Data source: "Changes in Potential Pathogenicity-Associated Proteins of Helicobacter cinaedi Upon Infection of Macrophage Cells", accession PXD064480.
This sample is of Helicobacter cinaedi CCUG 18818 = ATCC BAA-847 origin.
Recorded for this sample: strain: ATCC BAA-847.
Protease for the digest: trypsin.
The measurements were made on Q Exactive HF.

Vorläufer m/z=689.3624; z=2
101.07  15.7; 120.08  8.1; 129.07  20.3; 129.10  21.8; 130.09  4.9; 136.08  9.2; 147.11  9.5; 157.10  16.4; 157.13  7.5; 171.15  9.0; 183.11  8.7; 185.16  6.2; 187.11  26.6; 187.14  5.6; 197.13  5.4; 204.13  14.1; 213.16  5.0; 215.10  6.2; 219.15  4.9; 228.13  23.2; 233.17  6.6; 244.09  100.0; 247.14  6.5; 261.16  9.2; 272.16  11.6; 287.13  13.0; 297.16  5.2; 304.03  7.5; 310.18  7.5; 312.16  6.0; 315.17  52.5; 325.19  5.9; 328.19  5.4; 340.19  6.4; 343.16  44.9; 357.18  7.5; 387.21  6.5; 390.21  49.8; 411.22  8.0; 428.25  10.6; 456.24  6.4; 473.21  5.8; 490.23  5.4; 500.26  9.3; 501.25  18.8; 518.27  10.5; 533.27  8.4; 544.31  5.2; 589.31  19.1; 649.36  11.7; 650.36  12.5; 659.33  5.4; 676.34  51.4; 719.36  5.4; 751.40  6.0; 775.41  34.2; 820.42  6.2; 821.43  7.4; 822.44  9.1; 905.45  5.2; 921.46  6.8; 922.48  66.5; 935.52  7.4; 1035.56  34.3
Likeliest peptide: GADVIFVSAQWGK (confident, 99%)
Molecular formula: C64H96N16O18
Theoretical neutral mass: 1376.7089 Da
Bond coverage: 11 of 12
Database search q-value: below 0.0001
Neutral mass: 1376.710 Da
Stretches of unproven order: G1-A2
Peak identities: 101.07: a2; 120.08: imm. F; 129.07: b2; 129.10: y1-H2O; 130.09: y1-NH3; 147.11: y1; 185.16: int. VI-CO; 187.11: y2-NH3; 204.13: y2; 213.16: int. VI; 215.10: int. DV; 219.15: int. FV-CO; 233.17: int. IF-CO; 244.09: b3; 247.14: int. FV; 261.16: int. IF; 287.13: int. SAQ; 315.17: a4; 328.19: int. DVI; 343.16: b4; 390.21: y3; 428.25: a5; 456.24: b5; 473.21: int. SAQW; 500.26: y4-H2O; 501.25: y4-NH3; 518.27: y4; 589.31: y5; 676.34: y6; 775.41: y7; 905.45: y8-NH3; 922.48: y8; 1035.56: y9